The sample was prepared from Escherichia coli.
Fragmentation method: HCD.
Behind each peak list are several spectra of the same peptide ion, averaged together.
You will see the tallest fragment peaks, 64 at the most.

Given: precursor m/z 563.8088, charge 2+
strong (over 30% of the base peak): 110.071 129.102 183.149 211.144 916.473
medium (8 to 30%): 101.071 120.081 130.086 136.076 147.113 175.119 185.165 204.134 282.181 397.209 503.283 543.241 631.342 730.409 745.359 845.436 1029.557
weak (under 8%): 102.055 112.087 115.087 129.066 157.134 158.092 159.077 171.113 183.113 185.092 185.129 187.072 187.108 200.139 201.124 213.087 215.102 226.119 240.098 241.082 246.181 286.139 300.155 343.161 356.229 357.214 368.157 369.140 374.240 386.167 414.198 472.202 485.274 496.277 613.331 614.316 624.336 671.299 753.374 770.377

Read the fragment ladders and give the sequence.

Precursor record: m/z 563.8088 | charge 2+ | neutral mass 1125.603 Da.

y ions in order from the C-terminus, measured from water plus a proton (19.018):
y1 147.113: +128.095 = K
y2 246.181: +99.068 = V
y3 374.240: +128.059 = Q
y4 503.283: +129.043 = E
y5 631.342: +128.059 = Q
y6 730.409: +99.067 = V
y7 845.436: +115.027 = D
y8 916.473: +71.037 = A
y9 1029.557: +113.084 = L/I
MH+ minus the last y ion: 97.05 = P

b ions read from the N-terminal end; the starting point is a proton (1.007):
b2 211.144: +210.137 = a gap consistent with L/I + P
b3 282.181: +71.037 = A
b4 397.209: +115.028 = D
b5 496.277: +99.068 = V
b6 624.336: +128.059 = Q
b7 753.374: +129.038 = E
From the final b ion to the full peptide (MH+, water subtracted): 355.23 = residues not identified by this step

The peptide matched here is PLADVQEQVK; its mass is calculated as 1125.603 Da. Telling L from I takes more than these masses.

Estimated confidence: 0.99
Peaks accounted for:
y1 +K	147.113
y2 +V	246.181
y3 +Q	374.240
y4 +E	503.283
y5 +Q	631.342
y6 +V	730.409
y7 +D	845.436
y8 +A	916.473
y9 +L	1029.557
b2 +PL	211.144
b3 +A	282.181
b4 +D	397.209
b5 +V	496.277
b6 +Q	624.336
b7 +E	753.374
y1-18	129.102
y1-17	130.086
y3-18	356.229
y3-17	357.214
y4-18	485.274
y5-18	613.331
y5-17	614.316
a2	183.149
int(LA-28)	157.134
int(AD-28)	159.077
int(LA)	185.129
int(AD)	187.072
int(DV-28)	187.108
int(DV)	215.102
int(ADV)	286.139
int(LAD)	300.155
int(DVQ)	343.161
int(QEQ-18)	368.157
int(QEQ)	386.167
int(ADVQ)	414.198
int(DVQE)	472.202
imm Q	101.071
imm E	102.055